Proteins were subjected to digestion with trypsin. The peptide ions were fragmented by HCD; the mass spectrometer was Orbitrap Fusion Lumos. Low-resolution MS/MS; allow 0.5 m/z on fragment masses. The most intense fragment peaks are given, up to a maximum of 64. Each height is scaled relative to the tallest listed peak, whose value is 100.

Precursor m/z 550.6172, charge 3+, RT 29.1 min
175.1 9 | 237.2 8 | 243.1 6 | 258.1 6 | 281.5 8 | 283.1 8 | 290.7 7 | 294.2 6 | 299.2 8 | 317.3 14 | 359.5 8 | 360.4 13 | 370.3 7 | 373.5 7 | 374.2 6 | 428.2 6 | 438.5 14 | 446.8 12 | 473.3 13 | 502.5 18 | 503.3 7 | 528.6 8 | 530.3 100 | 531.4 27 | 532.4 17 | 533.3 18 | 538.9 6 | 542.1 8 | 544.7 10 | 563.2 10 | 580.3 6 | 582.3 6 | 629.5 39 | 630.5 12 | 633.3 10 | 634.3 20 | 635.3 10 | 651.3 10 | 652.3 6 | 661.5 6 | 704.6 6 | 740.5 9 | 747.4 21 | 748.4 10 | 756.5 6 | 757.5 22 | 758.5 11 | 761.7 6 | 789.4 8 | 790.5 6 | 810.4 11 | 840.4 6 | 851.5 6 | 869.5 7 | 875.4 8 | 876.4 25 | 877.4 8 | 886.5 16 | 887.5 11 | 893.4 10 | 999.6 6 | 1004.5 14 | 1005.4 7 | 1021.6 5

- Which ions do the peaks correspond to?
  {"530.3": "y5", "629.5": "y6", "531.4": "y5 iso1", "876.4": "b8-NH3", "757.5": "y7", "747.4": "b7-NH3", "634.3": "b6-NH3", "886.5": "y8", "1004.5": "b9-NH3", "473.3": "y4", "630.5": "y6 iso1", "887.5": "y8 iso1", "758.5": "y7 iso1", "893.4": "b8", "748.4": "b7-NH3 iso1", "633.3": "b6-H2O", "544.7": "prec-H2O+++", "651.3": "b6", "635.3": "b6-NH3 iso1", "563.2": "b5-NH3", "740.5": "y7-NH3", "175.1": "y1", "237.2": "y4++", "877.4": "b8-NH3 iso1", "875.4": "b8-H2O", "290.7": "b5++", "1005.4": "b9-NH3 iso1", "761.7": "y14++", "580.3": "b5", "704.6": "y13++", "243.1": "b2", "999.6": "y9", "1021.6": "b9"}

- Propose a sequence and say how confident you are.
  QNAEHAIEQVGGQLR (very strong)

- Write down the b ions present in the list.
  b2, b5, b6, b8 and b9.

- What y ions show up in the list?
  y1, y4, y5, y6, y7, y8, y9, y13 and y14.

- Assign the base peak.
  It is y5 at m/z 530.3: the last 5 residues (GGQLR), charge 1+.